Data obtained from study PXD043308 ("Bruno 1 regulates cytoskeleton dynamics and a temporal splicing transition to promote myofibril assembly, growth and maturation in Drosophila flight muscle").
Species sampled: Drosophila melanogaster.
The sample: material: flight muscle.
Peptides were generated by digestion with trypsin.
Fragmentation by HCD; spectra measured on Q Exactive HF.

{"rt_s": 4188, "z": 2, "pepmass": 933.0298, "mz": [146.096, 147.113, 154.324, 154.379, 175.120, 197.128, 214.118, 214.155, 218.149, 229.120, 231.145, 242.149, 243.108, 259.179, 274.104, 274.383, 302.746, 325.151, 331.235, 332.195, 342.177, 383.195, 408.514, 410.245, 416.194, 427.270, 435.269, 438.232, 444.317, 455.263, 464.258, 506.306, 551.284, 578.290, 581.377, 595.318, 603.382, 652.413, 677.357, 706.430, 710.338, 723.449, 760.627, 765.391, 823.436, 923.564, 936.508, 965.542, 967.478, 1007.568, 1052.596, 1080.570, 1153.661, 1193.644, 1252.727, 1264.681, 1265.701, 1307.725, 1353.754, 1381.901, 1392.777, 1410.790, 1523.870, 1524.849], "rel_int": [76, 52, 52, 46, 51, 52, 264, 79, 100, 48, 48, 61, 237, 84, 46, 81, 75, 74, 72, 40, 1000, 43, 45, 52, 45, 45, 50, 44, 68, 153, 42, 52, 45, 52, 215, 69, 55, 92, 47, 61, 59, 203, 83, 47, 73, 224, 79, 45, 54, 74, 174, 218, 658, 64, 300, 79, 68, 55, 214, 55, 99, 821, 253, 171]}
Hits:
1) VNQIGTVTESIAAHLLAK - 99%
Formula: C82H141N23O26; Error: +1.7 ppm; Cleavages seen: 13 of 17; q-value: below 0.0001; From protein: Enolase (Eno, P15007); Location: 412-429; Observed mass: 1864.045 Da
Peak identities: 342.177: b3, 1410.790: y14, 1153.661: y11, 1252.727: y12, 214.118: b2, 1523.870: y15, 243.108: int(NQ), 923.564: y9, 581.377: y5, 723.449: y7, 455.263: b4, 218.149: y2, 1392.777: y14-H2O, 652.413: y6, 214.155: int(QI-CO), 325.151: b3-NH3, 331.235: y3, 595.318: b6-H2O, 444.317: y4, 706.430: y7-NH3, 242.149: int(QI), 147.113: y1, 435.269: int(AHLL), 438.232: b4-NH3